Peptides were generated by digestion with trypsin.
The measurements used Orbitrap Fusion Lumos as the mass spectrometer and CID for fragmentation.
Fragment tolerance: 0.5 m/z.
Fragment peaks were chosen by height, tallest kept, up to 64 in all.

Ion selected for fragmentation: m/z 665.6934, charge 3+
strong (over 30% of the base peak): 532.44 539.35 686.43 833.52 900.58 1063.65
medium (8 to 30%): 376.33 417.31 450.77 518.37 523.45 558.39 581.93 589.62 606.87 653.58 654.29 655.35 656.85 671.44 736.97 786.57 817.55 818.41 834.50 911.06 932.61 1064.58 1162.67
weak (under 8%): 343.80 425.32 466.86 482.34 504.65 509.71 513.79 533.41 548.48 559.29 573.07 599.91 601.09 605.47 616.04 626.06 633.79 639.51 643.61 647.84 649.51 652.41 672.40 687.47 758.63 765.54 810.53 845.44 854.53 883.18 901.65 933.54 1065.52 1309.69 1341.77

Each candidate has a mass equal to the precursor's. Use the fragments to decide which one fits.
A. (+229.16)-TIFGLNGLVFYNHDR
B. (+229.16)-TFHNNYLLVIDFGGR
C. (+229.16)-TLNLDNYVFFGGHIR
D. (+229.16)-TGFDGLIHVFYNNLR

It's C: (+229.16)-TLNLDNYVFFGGHIR.

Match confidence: firm
Fragment matches:
y6++	343.80
y7++	417.31
y3+	425.32
b6++	450.77
y8++	466.86
y4+	482.34
y13+++	518.37
b7-H2O++	523.45
b7++	532.44
y5+	539.35
y9++	548.48
b3+	558.39
b8++	581.93
y10++	605.47
b4+	671.44
b4+ 13C	672.40
y6+	686.43
y6+ 13C	687.47
b5+	786.57
y7+	833.52
y7+ 13C	834.50
b13-H2O++	845.44
b13++	854.53
b6+	900.58
b6+ 13C	901.65
b14++	911.06
y8+	932.61
y8+ 13C	933.54
b7+	1063.65
b7+ 13C	1064.58
b8+	1162.67
b9+	1309.69